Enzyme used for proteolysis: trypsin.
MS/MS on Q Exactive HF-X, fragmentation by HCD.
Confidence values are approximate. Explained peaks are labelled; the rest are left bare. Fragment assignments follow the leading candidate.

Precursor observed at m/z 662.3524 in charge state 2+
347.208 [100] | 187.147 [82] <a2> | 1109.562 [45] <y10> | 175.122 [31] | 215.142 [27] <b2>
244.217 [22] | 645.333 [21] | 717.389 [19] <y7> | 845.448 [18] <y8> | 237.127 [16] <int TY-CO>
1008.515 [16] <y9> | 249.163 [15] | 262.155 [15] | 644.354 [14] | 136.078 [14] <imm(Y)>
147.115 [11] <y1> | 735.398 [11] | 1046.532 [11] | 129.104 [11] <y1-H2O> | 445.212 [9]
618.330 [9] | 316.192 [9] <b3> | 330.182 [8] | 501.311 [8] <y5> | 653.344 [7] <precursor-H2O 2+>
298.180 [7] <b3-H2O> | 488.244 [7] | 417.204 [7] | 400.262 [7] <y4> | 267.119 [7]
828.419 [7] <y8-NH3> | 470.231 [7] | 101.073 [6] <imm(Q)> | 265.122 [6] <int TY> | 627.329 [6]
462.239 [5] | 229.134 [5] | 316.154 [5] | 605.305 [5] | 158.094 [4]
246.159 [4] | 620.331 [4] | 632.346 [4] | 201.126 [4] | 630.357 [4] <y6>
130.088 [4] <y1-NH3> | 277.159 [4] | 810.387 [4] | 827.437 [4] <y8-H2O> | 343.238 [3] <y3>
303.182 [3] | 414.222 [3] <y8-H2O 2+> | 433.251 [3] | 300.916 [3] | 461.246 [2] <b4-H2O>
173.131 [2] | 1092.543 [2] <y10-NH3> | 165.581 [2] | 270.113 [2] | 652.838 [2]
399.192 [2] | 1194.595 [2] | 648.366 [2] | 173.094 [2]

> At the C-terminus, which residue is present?
Lysine (K).

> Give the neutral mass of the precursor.
With 1.00728 as the proton mass, (m/z − 1.00728) × 2 = 1322.690 Da.

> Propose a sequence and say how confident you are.
TITYQSETGPVK
Probability correct: 99%

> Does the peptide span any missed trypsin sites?
No.

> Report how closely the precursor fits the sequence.
Theoretical m/z 662.3432; mass error +13.9 ppm.

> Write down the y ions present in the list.
y1, y3, y4, y5, y6, y7, y8, y9 and y10.